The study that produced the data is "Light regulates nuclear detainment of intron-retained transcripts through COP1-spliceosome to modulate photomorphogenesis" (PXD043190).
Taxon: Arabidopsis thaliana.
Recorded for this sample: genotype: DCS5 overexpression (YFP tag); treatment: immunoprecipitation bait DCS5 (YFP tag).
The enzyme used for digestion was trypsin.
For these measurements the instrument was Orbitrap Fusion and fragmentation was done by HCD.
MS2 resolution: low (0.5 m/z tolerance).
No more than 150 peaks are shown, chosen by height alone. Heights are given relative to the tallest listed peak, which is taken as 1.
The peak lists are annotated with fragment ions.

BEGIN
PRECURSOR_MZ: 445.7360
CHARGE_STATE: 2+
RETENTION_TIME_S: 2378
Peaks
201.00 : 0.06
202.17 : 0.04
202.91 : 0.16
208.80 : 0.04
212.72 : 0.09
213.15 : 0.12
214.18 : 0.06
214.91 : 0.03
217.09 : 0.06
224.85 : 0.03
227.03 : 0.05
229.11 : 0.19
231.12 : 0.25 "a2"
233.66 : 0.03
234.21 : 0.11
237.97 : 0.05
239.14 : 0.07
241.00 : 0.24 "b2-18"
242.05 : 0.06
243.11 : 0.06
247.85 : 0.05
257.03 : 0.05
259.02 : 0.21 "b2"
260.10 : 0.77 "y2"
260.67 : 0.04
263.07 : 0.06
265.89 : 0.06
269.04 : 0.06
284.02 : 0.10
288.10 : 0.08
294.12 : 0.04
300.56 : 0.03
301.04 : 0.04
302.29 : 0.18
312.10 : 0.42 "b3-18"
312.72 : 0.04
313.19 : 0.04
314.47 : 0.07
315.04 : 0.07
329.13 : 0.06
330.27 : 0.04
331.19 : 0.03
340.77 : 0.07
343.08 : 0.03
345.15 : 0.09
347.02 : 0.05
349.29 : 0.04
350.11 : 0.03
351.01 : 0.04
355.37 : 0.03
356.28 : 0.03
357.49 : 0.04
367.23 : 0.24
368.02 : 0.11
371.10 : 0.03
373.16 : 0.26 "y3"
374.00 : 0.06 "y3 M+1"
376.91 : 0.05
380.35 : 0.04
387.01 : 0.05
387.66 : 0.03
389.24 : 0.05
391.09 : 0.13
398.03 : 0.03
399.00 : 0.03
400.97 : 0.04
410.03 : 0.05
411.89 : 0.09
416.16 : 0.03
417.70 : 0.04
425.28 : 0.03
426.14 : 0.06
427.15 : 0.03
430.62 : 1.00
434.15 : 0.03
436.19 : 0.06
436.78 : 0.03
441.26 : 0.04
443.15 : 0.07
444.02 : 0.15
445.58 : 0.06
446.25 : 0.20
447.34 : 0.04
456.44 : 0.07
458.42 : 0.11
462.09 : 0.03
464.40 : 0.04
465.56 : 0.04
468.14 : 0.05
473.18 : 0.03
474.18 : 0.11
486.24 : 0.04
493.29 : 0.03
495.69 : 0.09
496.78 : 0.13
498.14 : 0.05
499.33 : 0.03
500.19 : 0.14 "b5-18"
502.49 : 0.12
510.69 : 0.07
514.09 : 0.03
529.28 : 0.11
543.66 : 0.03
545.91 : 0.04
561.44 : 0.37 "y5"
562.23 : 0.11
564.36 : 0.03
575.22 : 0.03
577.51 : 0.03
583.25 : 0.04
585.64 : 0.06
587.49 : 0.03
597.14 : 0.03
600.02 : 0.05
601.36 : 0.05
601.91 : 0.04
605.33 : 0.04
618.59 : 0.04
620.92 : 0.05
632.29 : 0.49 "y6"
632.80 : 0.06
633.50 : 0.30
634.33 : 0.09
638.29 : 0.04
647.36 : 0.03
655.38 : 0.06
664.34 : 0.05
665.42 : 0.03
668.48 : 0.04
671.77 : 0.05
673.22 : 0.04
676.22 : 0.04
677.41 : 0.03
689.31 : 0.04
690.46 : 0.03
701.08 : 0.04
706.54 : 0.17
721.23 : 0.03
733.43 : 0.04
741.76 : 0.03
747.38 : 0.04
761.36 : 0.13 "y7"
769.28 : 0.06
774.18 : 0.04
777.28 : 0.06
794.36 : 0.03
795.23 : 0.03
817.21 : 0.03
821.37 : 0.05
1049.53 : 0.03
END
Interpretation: EEAMGIIK (0.99)
Modifications: none
Calculated mass: 889.4579 Da
Mass error: -0.5 ppm
Bonds covered: 5 of 7
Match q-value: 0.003
Measured neutral mass: 889.457 Da
Cleavage: one end was not made by the enzyme
Residues the ladder does not order: M4-G5, I7-K8